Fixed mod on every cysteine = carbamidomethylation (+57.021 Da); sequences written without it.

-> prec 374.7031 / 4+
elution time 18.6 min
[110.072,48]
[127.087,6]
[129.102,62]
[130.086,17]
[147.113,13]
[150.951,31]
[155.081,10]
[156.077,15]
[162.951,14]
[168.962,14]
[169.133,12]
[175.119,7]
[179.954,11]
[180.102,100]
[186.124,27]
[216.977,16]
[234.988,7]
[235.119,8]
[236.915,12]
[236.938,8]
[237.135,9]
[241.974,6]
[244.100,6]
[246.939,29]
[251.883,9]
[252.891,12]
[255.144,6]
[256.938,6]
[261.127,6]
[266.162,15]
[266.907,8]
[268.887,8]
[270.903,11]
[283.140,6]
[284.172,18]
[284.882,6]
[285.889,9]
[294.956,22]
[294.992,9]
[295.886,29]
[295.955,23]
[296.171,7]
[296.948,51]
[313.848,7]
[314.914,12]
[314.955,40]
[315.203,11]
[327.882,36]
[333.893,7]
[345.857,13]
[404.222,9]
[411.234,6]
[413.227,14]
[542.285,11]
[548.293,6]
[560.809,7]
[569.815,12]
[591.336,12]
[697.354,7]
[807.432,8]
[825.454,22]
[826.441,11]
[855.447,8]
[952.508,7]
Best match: IM[+15.9949]PGAGKPHAHVHK
Estimated confidence: 0.90
Modifications: oxidation on M2
Calculated monoisotopic mass: 1494.7878 Da
Share of listed intensity explained: 24%
Protein match: Inositol polyphosphate-5-phosphatase A (INPP5A, Q14642)
Residues: 394-407
Protein's organism: Homo sapiens
Measured neutral mass: 1494.783 Da
Stretches of unproven order: I1-M2, G4-K7, P8-H9, A10-V12
Peak assignments:
mz,ion
110.072,imm H
129.102,y1-H2O
130.086,y1-NH3
147.113,y1
261.127,b2
266.162,y2-H2O
284.172,y2
296.171,y5++
413.227,y7++
569.815,y11++
591.336,y5
825.454,y7

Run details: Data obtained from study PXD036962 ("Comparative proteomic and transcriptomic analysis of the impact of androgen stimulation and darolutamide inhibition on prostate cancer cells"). The sample originates from Homo sapiens. Sample details: strain: VCaP; material: prostate cancer cell line. Digested with trypsin. For these measurements the instrument was Q Exactive Plus and fragmentation was done by HCD.